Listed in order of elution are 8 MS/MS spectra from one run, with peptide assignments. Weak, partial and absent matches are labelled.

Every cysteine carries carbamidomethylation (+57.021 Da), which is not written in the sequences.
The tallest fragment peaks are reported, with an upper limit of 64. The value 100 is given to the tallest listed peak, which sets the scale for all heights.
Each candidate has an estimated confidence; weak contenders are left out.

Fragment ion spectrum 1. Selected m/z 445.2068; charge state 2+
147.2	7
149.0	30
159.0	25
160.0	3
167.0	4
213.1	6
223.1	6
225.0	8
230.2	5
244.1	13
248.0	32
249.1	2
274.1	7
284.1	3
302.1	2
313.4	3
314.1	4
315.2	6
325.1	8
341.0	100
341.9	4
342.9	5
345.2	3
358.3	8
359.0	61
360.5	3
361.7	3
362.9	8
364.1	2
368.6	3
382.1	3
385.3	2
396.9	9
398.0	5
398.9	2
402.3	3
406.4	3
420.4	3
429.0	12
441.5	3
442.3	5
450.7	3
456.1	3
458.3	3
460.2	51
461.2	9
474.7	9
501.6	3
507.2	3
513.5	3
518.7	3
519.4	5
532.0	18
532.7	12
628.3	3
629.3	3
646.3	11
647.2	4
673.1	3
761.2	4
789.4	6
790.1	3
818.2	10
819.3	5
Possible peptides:
#1 AGDWPN[Deamidated]TK (95%)
Theoretical neutral mass: 888.3977 Da; Explained intensity: 32%; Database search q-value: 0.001
Explained peaks:
m/z 147.2: y_1
m/z 159.0: imm. W
m/z 244.1: b_3
m/z 248.0: y_2
m/z 345.2: y_3-H2O
m/z 362.9: y_3
m/z 364.1: y_3 M+1
m/z 442.3: y_4-H2O
m/z 460.2: y_4
m/z 461.2: y_4 M+1
m/z 628.3: y_5-H2O
m/z 646.3: y_5
m/z 647.2: y_5 M+1
m/z 761.2: y_6
m/z 818.2: y_7
m/z 819.3: y_7 M+1

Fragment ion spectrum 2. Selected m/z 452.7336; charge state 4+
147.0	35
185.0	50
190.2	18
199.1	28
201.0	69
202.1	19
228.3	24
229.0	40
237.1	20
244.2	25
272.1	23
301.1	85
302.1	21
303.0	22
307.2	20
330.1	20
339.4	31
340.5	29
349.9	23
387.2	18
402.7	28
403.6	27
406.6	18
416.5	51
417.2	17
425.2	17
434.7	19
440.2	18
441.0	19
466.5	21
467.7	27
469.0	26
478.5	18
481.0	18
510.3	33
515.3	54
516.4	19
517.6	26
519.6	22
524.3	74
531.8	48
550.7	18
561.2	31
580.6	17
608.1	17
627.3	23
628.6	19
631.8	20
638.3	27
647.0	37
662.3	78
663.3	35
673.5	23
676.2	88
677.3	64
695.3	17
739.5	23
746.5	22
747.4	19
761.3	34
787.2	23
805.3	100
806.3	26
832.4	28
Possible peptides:
#1 SKN[Deamidated]GQSHLGHVFVDGPK (80%)
#2 SKNGQ[Deamidated]SHLGHVFVDGPK (15%)
Explained peaks, taking the likeliest candidate:
m/z 147.0: y_1
m/z 244.2: y_2
m/z 301.1: y_3
m/z 515.3: y_5
m/z 516.4: y_5 M+1
m/z 524.3: b_10^2
m/z 531.8: y_15^3
m/z 647.0: y_12^2
m/z 662.3: y_6
m/z 663.3: y_6 M+1
m/z 739.5: y_14^2
m/z 761.3: y_7

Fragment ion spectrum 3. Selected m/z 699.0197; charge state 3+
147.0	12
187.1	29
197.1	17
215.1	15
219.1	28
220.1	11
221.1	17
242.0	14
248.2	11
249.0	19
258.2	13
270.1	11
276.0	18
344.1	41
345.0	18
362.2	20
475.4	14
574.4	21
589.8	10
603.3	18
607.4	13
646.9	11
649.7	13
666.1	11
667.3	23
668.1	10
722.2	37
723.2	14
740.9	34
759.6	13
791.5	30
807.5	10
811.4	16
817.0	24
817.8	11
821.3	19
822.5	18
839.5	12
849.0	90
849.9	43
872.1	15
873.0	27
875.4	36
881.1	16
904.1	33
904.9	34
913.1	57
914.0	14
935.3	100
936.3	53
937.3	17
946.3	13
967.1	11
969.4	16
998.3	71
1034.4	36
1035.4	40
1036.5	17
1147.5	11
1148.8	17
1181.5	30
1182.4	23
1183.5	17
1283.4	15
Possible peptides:
#1 VGIQDTFGESGKPM[Oxidation]ELIEK picked at isotope +1 (98%)
Theoretical neutral mass: 2093.0351 Da; Explained intensity: 31%; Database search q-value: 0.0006
Explained peaks:
m/z 147.0: y_1
m/z 270.1: b_3
m/z 276.0: y_2
m/z 574.4: y_10^2
m/z 646.9: y_17^3
m/z 667.3: y_12^2
m/z 740.9: y_13^2
m/z 791.5: y_14^2
m/z 849.0: y_15^2
m/z 875.4: y_7
m/z 913.1: y_16^2
m/z 969.4: y_17^2
m/z 998.3: y_18^2
m/z 1034.4: b_10
m/z 1147.5: y_10

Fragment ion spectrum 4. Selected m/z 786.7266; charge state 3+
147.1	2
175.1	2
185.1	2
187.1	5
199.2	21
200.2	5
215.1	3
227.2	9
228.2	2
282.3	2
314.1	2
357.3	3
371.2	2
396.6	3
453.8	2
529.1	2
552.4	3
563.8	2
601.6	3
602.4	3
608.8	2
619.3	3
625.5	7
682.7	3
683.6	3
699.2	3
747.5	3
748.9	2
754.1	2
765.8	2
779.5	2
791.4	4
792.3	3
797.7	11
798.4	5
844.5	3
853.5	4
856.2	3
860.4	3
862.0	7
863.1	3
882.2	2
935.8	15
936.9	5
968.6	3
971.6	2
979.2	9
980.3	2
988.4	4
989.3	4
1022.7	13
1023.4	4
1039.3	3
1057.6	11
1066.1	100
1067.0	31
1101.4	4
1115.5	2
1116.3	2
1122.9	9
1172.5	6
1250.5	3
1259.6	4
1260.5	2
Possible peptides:
#1 LISSSFQTEDIETDYSLRPR picked at isotope +1 (99%)
Theoretical neutral mass: 2356.1547 Da; Explained intensity: 55%; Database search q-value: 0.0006
Explained peaks:
m/z 175.1: y_1
m/z 199.2: a_2
m/z 227.2: b_2
m/z 314.1: b_3
m/z 453.8: y_7^2
m/z 625.5: y_10^2
m/z 747.5: y_12^2
m/z 791.4: y_6
m/z 792.3: y_6 M+1
m/z 797.7: y_13^2
m/z 862.0: y_14^2
m/z 935.8: y_15^2
m/z 979.2: y_16^2
m/z 1022.7: y_17^2
m/z 1066.1: y_18^2
m/z 1122.9: y_19^2

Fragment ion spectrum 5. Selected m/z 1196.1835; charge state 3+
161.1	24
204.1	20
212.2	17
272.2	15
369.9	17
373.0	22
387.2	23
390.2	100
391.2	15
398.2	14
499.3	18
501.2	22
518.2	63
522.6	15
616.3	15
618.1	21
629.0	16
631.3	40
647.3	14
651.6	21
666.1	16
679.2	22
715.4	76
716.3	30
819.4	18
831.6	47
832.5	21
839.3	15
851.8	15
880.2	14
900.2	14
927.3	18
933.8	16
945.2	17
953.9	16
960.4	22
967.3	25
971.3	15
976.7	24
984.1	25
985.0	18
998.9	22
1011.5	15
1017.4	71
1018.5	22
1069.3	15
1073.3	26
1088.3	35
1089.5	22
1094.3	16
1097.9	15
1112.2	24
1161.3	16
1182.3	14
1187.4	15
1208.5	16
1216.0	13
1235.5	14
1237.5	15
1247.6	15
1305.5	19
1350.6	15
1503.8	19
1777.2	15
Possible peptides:
#1 STTDPNVTEQNSTDETGNTNEDM[Oxidation]AGESLLQWGK picked at isotope +1 (25%)
#2 STTDPNVTEQNSTDETGN[Deamidated]TNEDM[Oxidation]AGESLLQWGK (25%)
#3 STTDPNVTEQNSTDETGNTN[Deamidated]EDM[Oxidation]AGESLLQWGK (20%)
#4 STTDPNVTEQN[Deamidated]STDETGNTNEDM[Oxidation]AGESLLQWGK (10%)
Explained peaks, taking the likeliest candidate:
m/z 161.1: a_2
m/z 204.1: y_2
m/z 373.0: y_6^2 or y_3-NH3
m/z 387.2: b_4-H2O
m/z 390.2: y_3
m/z 391.2: y_3 M+1
m/z 501.2: y_4-NH3
m/z 518.2: y_4
m/z 616.3: b_6
m/z 631.3: y_5
m/z 715.4: b_7
m/z 716.3: b_7 M+1
m/z 831.6: y_7
m/z 832.5: y_7 M+1
m/z 851.8: b_16-H2O^2
m/z 927.3: b_9-H2O
m/z 933.8: y_17^2
m/z 945.2: b_9
m/z 960.4: y_8
m/z 984.1: y_18^2
m/z 1017.4: y_9
m/z 1018.5: y_9 M+1
m/z 1073.3: b_10
m/z 1088.3: y_10
m/z 1089.5: y_10 M+1
m/z 1187.4: b_11
m/z 1235.5: y_11
m/z 1350.6: y_12

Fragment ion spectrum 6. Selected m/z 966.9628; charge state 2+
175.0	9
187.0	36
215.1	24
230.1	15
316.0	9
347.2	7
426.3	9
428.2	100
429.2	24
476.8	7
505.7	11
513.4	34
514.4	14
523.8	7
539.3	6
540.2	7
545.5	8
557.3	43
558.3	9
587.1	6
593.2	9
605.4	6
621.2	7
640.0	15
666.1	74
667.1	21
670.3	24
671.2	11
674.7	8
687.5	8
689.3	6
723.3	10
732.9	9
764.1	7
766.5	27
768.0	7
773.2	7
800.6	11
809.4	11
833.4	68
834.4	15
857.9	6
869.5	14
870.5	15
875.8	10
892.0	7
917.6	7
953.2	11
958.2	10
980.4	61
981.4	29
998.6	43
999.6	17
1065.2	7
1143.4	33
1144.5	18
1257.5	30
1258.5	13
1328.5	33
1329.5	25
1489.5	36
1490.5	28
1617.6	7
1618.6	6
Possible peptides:
#1 TLTQCAN[Deamidated]YFYIEPGVR (95%)
Theoretical neutral mass: 1931.9087 Da; Explained intensity: 55%
Explained peaks:
m/z 175.0: y_1
m/z 187.0: a_2
m/z 215.1: b_2
m/z 316.0: b_3
m/z 426.3: b_4-H2O
m/z 428.2: y_4
m/z 429.2: y_4 M+1
m/z 539.3: y_5-H2O
m/z 540.2: y_5-NH3
m/z 557.3: y_5
m/z 558.3: y_5 M+1
m/z 587.1: b_5-NH3
m/z 670.3: y_6
m/z 671.2: y_6 M+1
m/z 773.2: b_7-NH3
m/z 800.6: y_13-H2O^2
m/z 809.4: y_13^2
m/z 833.4: y_7
m/z 834.4: y_7 M+1
m/z 953.2: b_8
m/z 958.2: precursor-H2O^2
m/z 980.4: y_8
m/z 981.4: y_8 M+1
m/z 1143.4: y_9
m/z 1144.5: y_9 M+1
m/z 1489.5: y_12
m/z 1490.5: y_12 M+1
m/z 1617.6: y_13
m/z 1618.6: y_13 M+1

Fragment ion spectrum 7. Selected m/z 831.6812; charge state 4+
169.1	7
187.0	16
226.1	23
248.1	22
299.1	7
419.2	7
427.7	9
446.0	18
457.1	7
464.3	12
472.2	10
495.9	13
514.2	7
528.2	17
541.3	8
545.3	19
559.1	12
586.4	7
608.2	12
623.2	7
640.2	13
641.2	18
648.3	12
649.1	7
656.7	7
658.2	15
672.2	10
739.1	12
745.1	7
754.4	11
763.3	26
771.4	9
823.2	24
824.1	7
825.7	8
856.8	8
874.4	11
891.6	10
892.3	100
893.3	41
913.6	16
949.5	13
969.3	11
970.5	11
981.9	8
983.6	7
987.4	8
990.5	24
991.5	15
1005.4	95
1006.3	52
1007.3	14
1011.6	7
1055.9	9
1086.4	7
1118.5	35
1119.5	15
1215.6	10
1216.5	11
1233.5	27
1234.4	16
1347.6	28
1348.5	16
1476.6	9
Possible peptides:
#1 SEHAECLAALTNDKN[Deamidated]GIAVLPQPFVTVAQTK (30%)
#2 SEHAECLAALTN[Deamidated]DKNGIAVLPQPFVTVAQTK (10%)
Explained peaks, taking the likeliest candidate:
m/z 248.1: y_2
m/z 495.9: y_9^2
m/z 528.2: y_5-H2O
m/z 608.2: y_11^2
m/z 856.8: b_16^2
m/z 892.3: y_17^2
m/z 913.6: b_17^2
m/z 969.3: b_9
m/z 983.6: b_28^3
m/z 990.5: y_9
m/z 991.5: y_9 M+1
m/z 1005.4: y_19-H2O^2 or y_19-NH3^2
m/z 1118.5: y_10
m/z 1119.5: y_10 M+1
m/z 1215.6: y_11
m/z 1216.5: b_23^2

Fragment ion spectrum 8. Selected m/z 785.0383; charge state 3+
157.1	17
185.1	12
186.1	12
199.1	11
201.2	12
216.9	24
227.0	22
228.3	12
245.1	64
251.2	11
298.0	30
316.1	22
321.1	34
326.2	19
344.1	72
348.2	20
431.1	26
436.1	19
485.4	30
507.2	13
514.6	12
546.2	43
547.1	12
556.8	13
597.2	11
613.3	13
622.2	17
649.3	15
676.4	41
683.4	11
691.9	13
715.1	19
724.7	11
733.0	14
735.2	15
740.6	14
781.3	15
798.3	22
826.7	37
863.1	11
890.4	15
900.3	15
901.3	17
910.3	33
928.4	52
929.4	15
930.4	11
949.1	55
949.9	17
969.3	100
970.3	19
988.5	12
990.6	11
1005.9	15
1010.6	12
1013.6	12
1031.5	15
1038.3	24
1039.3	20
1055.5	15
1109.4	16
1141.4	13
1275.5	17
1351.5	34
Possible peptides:
#1 EDVLPFADDPIGDPHIWN[Deamidated]SSK (98%)
Theoretical neutral mass: 2352.0910 Da; Explained intensity: 46%; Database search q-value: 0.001
Explained peaks:
m/z 227.0: b_2-H2O
m/z 245.1: b_2
m/z 316.1: a_3
m/z 321.1: y_3
m/z 344.1: b_3
m/z 436.1: y_4
m/z 485.4: y_8^2
m/z 622.2: y_5
m/z 676.4: y_12^2
m/z 735.2: y_6
m/z 826.7: y_15^2
m/z 900.3: y_16^2
m/z 949.1: y_17^2
m/z 969.3: y_8
m/z 970.3: y_8 M+1
m/z 1005.9: y_18^2
m/z 1055.5: y_19^2
m/z 1141.4: y_10
m/z 1351.5: y_12

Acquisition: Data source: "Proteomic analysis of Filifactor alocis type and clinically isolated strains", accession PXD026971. Origin (species): Filifactor alocis. Experimental condition: material: cells; medium: fastidious anaerobe agar; time: 3 days; extract: tryptic digest (PreOmics iST). Cleaved with trypsin. Peptides were fragmented with HCD and the spectra were recorded on Orbitrap Fusion. Fragments were measured at unit resolution, so match them within 0.5 m/z.